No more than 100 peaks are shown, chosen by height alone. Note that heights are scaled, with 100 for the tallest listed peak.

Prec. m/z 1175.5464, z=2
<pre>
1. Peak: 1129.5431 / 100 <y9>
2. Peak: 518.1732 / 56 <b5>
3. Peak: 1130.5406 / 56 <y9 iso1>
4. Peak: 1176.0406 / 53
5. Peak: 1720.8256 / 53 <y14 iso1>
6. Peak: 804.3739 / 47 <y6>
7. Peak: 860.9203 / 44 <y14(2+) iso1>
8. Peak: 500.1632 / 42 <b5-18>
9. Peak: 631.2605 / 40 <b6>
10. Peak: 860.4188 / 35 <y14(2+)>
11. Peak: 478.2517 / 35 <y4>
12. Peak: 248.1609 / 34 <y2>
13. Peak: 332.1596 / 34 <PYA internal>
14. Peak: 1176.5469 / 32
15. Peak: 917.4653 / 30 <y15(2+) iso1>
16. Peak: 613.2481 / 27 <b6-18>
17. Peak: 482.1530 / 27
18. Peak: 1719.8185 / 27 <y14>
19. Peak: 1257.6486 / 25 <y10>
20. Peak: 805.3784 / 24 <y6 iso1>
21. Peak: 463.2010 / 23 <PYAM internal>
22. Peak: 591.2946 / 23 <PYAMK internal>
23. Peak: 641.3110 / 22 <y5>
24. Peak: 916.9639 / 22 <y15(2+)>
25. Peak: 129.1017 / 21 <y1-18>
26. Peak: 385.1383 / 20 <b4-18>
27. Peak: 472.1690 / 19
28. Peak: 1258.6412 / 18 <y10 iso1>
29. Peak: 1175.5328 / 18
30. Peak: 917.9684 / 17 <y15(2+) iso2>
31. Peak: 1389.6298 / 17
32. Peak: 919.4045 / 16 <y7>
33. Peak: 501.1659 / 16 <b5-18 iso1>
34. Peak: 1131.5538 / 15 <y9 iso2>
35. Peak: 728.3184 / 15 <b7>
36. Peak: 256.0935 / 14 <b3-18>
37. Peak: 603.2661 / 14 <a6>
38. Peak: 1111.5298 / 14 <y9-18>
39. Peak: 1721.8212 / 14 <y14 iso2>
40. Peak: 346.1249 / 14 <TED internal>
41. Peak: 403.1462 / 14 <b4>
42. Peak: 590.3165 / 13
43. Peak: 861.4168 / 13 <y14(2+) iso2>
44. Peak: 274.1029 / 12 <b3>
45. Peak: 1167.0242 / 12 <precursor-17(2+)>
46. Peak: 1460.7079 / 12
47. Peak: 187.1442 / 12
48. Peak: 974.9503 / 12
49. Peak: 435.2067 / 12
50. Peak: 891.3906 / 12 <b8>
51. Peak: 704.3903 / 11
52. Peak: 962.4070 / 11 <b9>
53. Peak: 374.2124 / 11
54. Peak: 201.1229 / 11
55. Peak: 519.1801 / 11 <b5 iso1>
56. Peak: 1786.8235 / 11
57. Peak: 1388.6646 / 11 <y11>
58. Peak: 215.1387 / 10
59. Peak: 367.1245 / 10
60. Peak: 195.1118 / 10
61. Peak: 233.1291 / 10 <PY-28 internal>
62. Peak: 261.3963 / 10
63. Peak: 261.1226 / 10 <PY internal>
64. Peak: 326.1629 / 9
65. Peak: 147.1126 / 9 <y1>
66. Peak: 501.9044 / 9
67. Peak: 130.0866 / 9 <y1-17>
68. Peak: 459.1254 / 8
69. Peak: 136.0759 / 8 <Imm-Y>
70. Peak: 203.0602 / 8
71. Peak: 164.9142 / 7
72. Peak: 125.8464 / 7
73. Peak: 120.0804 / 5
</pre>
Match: N[+0.9840]GTEDLPYAMKPIDYYTETK (near certain)
Elemental formula: C105H156N22O37S | Bond coverage: 15 of 19 | From protein: Sterol-4-alpha-carboxylate 3-dehydrogenase, decarboxylating (NSDHL, Q15738) | Protein positions: 157-176 | Taxon: Homo sapiens | Stretches of unproven order: N1-T3, P12-I13, T17-E18

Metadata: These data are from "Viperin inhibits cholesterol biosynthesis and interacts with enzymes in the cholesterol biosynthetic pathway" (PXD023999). The sample comes from Homo sapiens. The study asks how the antiviral protein viperin affects cholesterol biosynthesis and which proteins it binds. FLAG-tagged viperin or empty vector was expressed in HEK293T cells, and anti-FLAG immunoprecipitates were analysed by label-free proteomics in triplicate to define the viperin interactome. Sample conditions: strain: HEK293T; material: cells; genotype: 3x-FLAG-viperin overexpression; treatment: anti-FLAG pull-down; extract: anti-FLAG immunoprecipitation. Proteolysis was carried out with trypsin. For these measurements the instrument was Orbitrap Fusion and fragmentation was done by HCD.